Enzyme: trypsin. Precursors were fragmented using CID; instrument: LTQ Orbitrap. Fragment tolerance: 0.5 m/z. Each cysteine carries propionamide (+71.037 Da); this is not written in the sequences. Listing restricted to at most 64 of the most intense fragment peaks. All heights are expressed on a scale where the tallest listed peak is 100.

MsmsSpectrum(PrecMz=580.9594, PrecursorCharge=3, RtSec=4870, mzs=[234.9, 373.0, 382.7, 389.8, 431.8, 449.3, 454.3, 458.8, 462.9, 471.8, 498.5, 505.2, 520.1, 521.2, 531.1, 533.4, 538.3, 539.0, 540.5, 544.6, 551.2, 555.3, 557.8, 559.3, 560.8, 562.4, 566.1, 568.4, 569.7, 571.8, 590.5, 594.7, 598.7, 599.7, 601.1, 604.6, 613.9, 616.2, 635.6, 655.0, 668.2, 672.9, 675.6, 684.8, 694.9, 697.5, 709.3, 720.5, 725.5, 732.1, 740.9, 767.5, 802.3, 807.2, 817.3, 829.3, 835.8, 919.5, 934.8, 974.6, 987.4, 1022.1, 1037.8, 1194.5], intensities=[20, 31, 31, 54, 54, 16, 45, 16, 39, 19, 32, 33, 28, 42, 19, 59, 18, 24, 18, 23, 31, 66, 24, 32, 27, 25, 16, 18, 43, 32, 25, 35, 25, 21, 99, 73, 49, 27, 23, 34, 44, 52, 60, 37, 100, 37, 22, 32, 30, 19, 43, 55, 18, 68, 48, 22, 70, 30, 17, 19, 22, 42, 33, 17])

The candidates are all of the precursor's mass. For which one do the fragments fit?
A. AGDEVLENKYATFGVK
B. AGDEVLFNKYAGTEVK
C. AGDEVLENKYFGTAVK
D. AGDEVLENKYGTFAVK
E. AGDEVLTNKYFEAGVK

Candidate B, AGDEVLFNKYAGTEVK. b and y ions matched to peaks: 7 for A, 13 for B, 6 for C, 6 for D and 6 for E.

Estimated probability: 0.90
Assigned peaks:
* 373.0 = b4
* 533.4 = y5
* 569.7 = b10(2+)
* 604.6 = y6
* 635.6 = y11(2+)
* 767.5 = y7
* 807.2 = y14(2+)
* 835.8 = y15(2+)
* 974.6 = b9